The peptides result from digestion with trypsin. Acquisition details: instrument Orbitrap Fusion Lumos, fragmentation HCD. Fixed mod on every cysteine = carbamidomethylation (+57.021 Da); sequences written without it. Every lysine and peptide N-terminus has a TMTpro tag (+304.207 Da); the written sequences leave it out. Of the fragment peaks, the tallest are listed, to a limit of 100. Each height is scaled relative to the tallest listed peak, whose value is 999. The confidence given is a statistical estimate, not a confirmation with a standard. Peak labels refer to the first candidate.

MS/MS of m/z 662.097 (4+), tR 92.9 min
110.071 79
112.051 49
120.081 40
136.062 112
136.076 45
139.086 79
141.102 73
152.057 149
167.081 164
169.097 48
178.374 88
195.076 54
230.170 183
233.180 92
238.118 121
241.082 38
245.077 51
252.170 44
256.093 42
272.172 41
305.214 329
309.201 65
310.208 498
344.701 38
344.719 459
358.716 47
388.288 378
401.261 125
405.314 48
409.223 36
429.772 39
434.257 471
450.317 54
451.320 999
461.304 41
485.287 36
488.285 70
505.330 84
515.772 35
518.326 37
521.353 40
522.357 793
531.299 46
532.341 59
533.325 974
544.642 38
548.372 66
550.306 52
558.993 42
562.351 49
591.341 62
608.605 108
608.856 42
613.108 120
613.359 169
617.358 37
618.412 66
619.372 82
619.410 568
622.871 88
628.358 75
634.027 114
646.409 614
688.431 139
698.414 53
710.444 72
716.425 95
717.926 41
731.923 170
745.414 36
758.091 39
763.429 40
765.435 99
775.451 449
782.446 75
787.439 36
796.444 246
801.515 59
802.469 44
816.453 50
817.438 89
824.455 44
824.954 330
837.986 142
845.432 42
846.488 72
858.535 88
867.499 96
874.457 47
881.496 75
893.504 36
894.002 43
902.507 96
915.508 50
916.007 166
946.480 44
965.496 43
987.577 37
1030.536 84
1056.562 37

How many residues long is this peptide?
The peptide has 15 residues.

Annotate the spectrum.
y1 at 451.320 | y2 at 522.357 | y3 at 619.410 | y3++ at 310.208 | b1 at 434.257 | b2 at 533.325 | b3 at 646.409 | b4 at 775.451 | b5 at 846.488 | b9++ at 845.432 | y4-H3PO4 at 688.431 | y4-H3PO4++ at 344.719 | y5-H3PO4 at 801.515 | y5-H3PO4++ at 401.261 | y6-H3PO4 at 858.535 | y6-H3PO4++ at 429.772 | y7-H3PO4 at 987.577 | y8-H3PO4++ at 710.444 | b6-H3PO4 at 915.508 | b7-H3PO4 at 1030.536 | b8-H3PO4++ at 731.923 | b9-H3PO4++ at 796.444 | b10-H3PO4++ at 824.954 | a2 at 505.330 | a3 at 618.412 | internal PA-CO at 141.102 | internal PA at 169.097 | internal KE at 562.351 | internal KEG at 619.372 | intact tag at 305.214

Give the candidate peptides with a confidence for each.
EVIEAS[Phospho]DKEGLS[Phospho]PAK, secure, 99%

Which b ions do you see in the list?
b1, b2, b3, b4, b5 and b9.